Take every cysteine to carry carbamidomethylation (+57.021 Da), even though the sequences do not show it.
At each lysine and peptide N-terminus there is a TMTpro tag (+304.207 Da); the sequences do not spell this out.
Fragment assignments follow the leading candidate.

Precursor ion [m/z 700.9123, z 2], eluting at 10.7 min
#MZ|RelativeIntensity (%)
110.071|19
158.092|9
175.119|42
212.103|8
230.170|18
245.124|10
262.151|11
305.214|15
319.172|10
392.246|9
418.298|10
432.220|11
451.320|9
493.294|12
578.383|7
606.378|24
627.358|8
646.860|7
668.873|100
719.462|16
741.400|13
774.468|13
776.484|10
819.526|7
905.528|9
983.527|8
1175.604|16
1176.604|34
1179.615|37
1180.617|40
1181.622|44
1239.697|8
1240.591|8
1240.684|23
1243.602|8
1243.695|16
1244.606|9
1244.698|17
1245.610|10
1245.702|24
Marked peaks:
158.092  y1-NH3
175.119  y1
305.214  tag ion
418.298  b1
627.358  y5
741.400  y6
774.468  b4
983.527  y8
Leading candidate: IIENPNIQR
Match confidence: 0.90
Elemental formula: C55[13C]7H106N16[15N]2O18; Theoretical neutral mass: 1399.8108 Da; Share of listed intensity explained: 17%; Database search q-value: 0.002; Neutral mass: 1399.810 Da

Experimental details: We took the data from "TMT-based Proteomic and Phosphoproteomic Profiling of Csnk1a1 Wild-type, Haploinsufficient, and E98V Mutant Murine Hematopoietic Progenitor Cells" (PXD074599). The origin of the sample is Mus musculus. Experimental condition: material: hematopoietic progenitor cells; extract: total proteome; mixed genotypes: Csnk1a1 wild type, heterozygous floxed, haploinsufficient, E98V mutant; fraction: 28. Proteolysis: trypsin. Spectra from Orbitrap Exploris 480, fragmentation method HCD.